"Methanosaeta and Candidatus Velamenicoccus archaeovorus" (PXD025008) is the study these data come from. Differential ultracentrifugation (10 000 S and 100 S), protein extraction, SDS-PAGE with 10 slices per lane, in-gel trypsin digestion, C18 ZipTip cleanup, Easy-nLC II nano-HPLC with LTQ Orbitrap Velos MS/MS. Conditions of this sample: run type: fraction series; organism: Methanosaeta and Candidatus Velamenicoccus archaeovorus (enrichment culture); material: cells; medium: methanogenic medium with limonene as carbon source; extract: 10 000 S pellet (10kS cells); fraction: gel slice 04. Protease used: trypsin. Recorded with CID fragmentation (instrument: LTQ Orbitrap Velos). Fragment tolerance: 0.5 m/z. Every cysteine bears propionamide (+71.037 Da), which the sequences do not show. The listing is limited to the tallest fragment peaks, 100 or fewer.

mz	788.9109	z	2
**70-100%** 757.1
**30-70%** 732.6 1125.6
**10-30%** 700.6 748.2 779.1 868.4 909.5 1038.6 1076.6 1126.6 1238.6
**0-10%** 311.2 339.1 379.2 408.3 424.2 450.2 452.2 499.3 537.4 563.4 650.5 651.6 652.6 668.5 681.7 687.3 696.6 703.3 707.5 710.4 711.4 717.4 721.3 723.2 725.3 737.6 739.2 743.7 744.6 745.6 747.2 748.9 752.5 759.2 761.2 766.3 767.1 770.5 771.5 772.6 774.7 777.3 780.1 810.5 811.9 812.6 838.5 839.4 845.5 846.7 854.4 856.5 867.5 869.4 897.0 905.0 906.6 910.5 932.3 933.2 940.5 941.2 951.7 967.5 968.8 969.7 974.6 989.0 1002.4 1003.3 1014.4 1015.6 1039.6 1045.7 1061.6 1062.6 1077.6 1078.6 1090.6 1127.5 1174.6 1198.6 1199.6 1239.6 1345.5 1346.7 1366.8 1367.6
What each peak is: 379.2 y3; 450.2 y4; 563.4 y5; 710.4 y6; 838.5 y7; 909.5 y8; 1038.6 y9; 1125.6 y10; 1238.6 y11; 1366.8 y13; 732.6 y14^2; 339.1 b4; 452.2 b5; 668.5 b7; 867.5 b9; 1014.4 b10; 1198.6 b12; 311.2 a4; 424.2 a5; 711.4 y6 iso1; 910.5 y8 iso1; 1015.6 b10 iso1; 1039.6 y9 iso1; 1126.6 y10 iso1; 1199.6 b12 iso1; 1239.6 y11 iso1; 1367.6 y13 iso1
Best match: LPGALSEAQM[+15.9949]LAFGR, probability 0.99
Modifications: oxidation on M10
Chemical formula: C69H113N19O21S
Monoisotopic mass: 1575.8079 Da
Share of listed intensity explained: 39%
Stretches of unproven order: G3-A4, F13-R15